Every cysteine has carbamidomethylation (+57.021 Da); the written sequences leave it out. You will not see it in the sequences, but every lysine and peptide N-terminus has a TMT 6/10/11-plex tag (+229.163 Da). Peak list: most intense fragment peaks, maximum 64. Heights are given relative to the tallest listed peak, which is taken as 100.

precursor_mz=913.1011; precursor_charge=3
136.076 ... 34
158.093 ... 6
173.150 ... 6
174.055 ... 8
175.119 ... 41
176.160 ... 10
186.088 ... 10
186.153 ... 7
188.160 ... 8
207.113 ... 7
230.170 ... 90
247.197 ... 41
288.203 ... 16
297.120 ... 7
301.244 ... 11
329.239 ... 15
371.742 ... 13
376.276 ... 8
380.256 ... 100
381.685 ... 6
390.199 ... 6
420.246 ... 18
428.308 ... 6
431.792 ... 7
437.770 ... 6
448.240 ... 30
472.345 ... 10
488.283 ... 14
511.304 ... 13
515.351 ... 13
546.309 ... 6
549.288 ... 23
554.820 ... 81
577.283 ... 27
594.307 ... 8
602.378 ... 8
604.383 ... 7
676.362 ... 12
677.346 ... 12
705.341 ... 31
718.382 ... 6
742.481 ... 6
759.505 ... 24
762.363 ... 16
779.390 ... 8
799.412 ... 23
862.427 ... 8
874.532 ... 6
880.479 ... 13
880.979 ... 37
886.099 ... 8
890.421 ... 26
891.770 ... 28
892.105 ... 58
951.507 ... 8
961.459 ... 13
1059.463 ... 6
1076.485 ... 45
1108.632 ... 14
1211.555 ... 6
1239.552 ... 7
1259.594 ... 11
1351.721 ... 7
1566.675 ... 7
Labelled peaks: [(175.12, "y1 +R"), (759.51, "y4 +NIK"), (380.26, "y4^2+"), (874.53, "y5 +D"), (437.77, "y5^2+"), (511.30, "y6^2+ +F"), (1108.63, "y7 +S"), (554.82, "y7^2+"), (1351.72, "y10 +GAD"), (676.36, "y10^2+"), (448.24, "b1 +W[Dioxidation]"), (577.28, "b2 +E"), (705.34, "b3 +Q"), (762.36, "b4 +G"), (890.42, "b5 +Q"), (961.46, "b6 +A"), (1076.49, "b7 +D"), (1239.55, "b8 +Y"), (158.09, "y1-NH3"), (515.35, "y2-NH3"), (742.48, "y4-NH3"), (371.74, "y4-NH3^2+"), (546.31, "y7-NH3^2+"), (1059.46, "b7-NH3"), (420.25, "a1"), (549.29, "a2"), (677.35, "a3"), (862.43, "a5"), (1211.56, "a8"), (891.77, "p-CH4SO^3+"), (186.09, "internal QG"), (136.08, "Y immonium"), (230.17, "cleaved tag"), (892.11, "p-CH4SO^3+ iso1")]
Match: W[Dioxidation]EQGQADYM[Oxidation]GADSFDNIKR
How sure: 90%
Close rivals: n/a
Molecular formula: C112[13C]8H179N29[15N]2O40S | Calculated monoisotopic mass: 2736.2855 Da | Mass error: -1.5 ppm | Matched intensity: 71% | Bonds covered: 14 of 18 | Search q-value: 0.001 | From protein: Glycogenin-1 (Gyg1, Q9R062) | Position in protein: 308-326 | Observed mass: 2736.281 Da

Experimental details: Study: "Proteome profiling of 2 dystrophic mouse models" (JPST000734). Sample: Mus musculus. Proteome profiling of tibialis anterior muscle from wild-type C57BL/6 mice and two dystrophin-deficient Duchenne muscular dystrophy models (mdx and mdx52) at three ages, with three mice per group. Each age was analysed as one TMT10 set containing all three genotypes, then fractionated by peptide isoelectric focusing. Muscle cryosections lysed in SDS, filter-aided digestion with trypsin, TMT10plex labelling, IPG-IEF pH 3.7-4.9 peptide fractionation; nanoLC C18 with DMSO/formic acid gradient, Q Exactive data-dependent top-5 HCD. Sample details: strain: C57BL/6 background; material: tibialis anterior muscle; health: mixed: healthy and Duchenne muscular dystrophy models; time: 16 weeks of age; multiplexed genotypes: wild type, mdx, mdx52 (3 mice each); fraction: IEF fraction 29. Proteins were proteolysed with trypsin. Mass spectrometer: Q Exactive. Fragmentation method: HCD.